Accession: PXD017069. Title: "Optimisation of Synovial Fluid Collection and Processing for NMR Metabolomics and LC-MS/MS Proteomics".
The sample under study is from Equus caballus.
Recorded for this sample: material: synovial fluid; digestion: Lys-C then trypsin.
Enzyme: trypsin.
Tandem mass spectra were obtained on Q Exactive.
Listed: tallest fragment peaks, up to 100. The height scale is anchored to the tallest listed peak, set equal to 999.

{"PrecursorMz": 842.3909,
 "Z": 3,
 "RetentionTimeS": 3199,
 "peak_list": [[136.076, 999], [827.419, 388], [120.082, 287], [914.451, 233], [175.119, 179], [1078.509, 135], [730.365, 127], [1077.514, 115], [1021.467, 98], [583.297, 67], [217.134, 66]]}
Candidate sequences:
1) FFTREPQDTYYYSPFSSPHR 90%
Modified residues: none | Precursor error: +2.4 ppm | Share of listed intensity explained: 98% | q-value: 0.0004 | Protein match: Clusterin (CLU, Q29482) | Position in protein: 194-213 | Measured neutral mass: 2524.151 Da | Order not fixed by the main ion series: F1-D8, T9-Y11, S16-H19
Explained peaks: y1 (175.12), y5 (583.30), y6 (730.37), y7 (827.42), y8 (914.45), y9 (1077.51), b8 (1021.47), imm F (120.08), imm Y (136.08), y9 13C (1078.51)